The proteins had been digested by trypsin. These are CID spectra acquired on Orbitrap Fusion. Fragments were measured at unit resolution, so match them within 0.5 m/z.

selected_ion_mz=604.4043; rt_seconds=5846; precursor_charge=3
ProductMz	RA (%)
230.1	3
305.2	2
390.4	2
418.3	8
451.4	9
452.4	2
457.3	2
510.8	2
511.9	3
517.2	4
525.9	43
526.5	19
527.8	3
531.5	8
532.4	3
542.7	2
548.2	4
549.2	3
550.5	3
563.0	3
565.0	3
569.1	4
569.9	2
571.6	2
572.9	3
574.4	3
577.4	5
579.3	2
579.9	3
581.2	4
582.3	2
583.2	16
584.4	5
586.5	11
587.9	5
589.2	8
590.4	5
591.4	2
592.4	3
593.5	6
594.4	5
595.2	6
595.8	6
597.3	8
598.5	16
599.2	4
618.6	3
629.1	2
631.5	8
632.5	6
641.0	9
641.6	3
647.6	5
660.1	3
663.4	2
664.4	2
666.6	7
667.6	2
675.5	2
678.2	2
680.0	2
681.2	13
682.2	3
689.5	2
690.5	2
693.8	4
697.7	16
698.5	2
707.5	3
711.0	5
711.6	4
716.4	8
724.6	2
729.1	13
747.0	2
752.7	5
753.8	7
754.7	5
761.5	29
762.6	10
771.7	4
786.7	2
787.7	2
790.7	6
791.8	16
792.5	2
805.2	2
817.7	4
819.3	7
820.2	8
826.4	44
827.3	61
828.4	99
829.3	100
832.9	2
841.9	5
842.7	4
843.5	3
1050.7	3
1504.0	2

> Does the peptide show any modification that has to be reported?
Yes. On the peptide: a TMTpro tag on the N-terminus, a TMTpro tag on K4 and a TMTpro tag on K8.

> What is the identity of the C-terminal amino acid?
Lysine (K)

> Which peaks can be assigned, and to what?
390.4	a1
418.3	b1
451.4	y1
452.4	y1 13C
525.9	b4(2+)
531.5	b2
550.5	y2
574.4	b5(2+)
589.2	y5-17(2+)
590.4	a3
598.5	p-18(3+)
618.6	b3
631.5	b6(2+)
641.0	y6(2+)
664.4	y3
681.2	b7(2+)
697.7	y7(2+)
761.5	y4
762.6	y4 13C
1050.7	b4

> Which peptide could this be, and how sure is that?
#1 (tmtpro)-LLSK(tmtpro)PNVK(tmtpro) (prob. 0.99)

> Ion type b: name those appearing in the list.
b1, b2, b3, b4, b5, b6 and b7.